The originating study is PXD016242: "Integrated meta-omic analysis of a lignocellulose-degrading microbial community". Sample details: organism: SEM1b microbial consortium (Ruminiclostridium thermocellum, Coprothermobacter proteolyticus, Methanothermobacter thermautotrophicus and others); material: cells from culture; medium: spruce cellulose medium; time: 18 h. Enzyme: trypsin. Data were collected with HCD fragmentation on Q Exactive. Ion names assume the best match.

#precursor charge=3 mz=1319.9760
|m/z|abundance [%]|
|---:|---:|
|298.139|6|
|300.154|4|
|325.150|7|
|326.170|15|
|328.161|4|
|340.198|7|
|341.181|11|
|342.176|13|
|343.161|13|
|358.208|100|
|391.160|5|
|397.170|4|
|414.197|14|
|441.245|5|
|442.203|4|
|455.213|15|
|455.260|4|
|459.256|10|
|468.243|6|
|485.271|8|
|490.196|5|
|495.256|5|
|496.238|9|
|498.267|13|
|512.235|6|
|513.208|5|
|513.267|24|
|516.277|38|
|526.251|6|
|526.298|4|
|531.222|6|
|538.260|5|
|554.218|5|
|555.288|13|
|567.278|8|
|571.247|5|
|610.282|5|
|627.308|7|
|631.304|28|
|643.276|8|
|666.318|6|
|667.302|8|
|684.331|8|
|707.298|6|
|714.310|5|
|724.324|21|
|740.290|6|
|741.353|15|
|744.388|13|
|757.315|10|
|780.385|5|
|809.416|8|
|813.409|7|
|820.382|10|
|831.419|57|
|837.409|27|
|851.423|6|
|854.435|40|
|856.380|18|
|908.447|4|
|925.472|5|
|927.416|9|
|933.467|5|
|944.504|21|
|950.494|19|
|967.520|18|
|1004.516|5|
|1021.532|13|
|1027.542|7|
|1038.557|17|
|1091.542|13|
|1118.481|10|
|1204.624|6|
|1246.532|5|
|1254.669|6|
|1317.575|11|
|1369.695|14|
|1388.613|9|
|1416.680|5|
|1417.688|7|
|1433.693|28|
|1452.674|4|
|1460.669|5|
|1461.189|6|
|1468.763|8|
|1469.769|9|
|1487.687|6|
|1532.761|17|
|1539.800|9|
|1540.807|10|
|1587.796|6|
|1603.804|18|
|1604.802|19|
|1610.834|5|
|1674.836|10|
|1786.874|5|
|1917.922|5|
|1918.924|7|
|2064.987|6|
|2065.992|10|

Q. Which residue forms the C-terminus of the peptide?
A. K, lysine.

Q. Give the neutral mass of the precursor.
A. Evaluating 3 × (m/z − 1.00728) gives 3956.906 Da.

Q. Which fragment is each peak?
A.
358.208: y3 +PNK
459.256: y4 +T
516.277: y5 +G
631.304: y6 +D
744.388: y7 +L
831.419: y8 +S
944.504: y9 +I
1091.542: y10 +M(ox)
1204.624: y11 +L
1433.693: y13 +DN
1532.761: y14 +V
1603.804: y15 +A
1674.836: y16 +A
1917.922: y18 +DQ
2064.987: y19 +F
300.154: b3 +AVE
414.197: b4 +N
513.267: b5 +V
627.308: b6 +N
741.353: b7 +N
854.435: b8 +I
967.520: b9 +I
1038.557: b10 +A
340.198: y3-H2O
341.181: y3-NH3
441.245: y4-H2O
498.267: y5-H2O
813.409: y8-H2O
1027.542: y10-CH4SO
1254.669: y12-CH4SO
1369.695: y13-CH4SO
1468.763: y14-CH4SO
1539.800: y15-CH4SO
1610.834: y16-CH4SO
1487.687: y28-NH3 2+
397.170: b4-NH3
495.256: b5-H2O
496.238: b5-NH3
610.282: b6-NH3
724.324: b7-NH3
837.409: b8-NH3
950.494: b9-NH3
1021.532: b10-NH3
485.271: a5
298.139: int APE
325.150: int VEN-H2O
326.170: int PEV
328.161: int NVN
342.176: int NNI
343.161: int VEN
391.160: int FDQ
442.203: int NVNN
455.213: int PEVE
455.260: int NNII
490.196: int DNLM(ox)
512.235: int PEVEG
643.276: int PEVEGM
1469.769: y14-CH4SO 13C
1540.807: y15-CH4SO 13C
1604.802: y15 13C
1918.924: y18 13C
2065.992: y19 13C

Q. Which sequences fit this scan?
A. AVENVNNIIAPEVEGMNVFDQAAVDNLM(ox)ISLDGTPNK
How sure: 0.99

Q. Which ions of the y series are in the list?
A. y3, y4, y5, y6, y7, y8, y9, y10, y11, y13, y14, y15, y16, y18 and y19.